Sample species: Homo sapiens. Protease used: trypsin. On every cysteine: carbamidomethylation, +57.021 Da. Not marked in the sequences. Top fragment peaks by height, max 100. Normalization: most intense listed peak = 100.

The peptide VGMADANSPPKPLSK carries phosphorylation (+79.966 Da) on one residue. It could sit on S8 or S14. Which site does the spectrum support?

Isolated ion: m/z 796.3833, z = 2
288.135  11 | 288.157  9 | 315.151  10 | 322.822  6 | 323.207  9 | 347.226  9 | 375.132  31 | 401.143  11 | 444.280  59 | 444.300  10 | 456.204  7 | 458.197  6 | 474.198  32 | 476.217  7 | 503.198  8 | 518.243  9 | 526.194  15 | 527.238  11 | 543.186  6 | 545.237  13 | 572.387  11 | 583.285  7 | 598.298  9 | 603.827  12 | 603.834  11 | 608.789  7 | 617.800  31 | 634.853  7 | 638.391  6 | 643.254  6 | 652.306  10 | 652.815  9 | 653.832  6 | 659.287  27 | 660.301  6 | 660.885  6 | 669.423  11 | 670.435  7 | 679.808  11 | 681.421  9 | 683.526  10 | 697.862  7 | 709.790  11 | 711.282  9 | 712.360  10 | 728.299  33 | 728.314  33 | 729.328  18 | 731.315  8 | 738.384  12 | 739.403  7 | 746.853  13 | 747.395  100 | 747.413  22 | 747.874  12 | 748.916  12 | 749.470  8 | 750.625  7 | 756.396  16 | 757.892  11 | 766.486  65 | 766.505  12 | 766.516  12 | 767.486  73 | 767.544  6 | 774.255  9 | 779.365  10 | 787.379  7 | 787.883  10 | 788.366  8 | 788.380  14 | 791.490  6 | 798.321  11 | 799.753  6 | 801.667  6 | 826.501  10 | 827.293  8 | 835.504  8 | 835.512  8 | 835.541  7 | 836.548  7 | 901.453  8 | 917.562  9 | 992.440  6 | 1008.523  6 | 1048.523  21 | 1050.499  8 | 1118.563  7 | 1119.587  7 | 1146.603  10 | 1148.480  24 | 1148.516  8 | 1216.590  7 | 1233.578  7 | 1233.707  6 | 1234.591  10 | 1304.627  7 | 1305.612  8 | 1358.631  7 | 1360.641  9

The modification must be on S8, not on S14, to fit y4 at 444.280, y7 at 766.486 and b11 at 1148.480. Site: S8. Peptide: VGMADANS(ph)PPKPLSK.

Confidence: almost certain, 99%
Annotated peaks: b3 = 288.135, int. PPK = 323.207, y3 = 347.226, int. GMAD = 375.132, y4 = 444.280, b5 = 474.198, b6-H2O = 527.238, b6 = 545.237, y5 = 572.387, y12-H3PO4++ = 603.827, y11-NH3++ = 608.789, y12++ = 652.815, b7 = 659.287, y6 = 669.423, b13++ = 679.808, y14-H3PO4++ = 697.862, b8-H3PO4 = 728.299, y14++ = 746.853, precursor-H3PO4++ = 747.395, y7-NH3 = 749.470, y7 = 766.486, precursor-H2O++ = 787.379, precursor-NH3++ = 787.883, precursor-NH3++ iso1 = 788.380, y8-H3PO4 = 835.504, b11-H3PO4 = 1050.499, y10 = 1118.563, b11 = 1148.480, y11 = 1233.578, y11 iso1 = 1234.591, y12 = 1304.627, b13 = 1358.631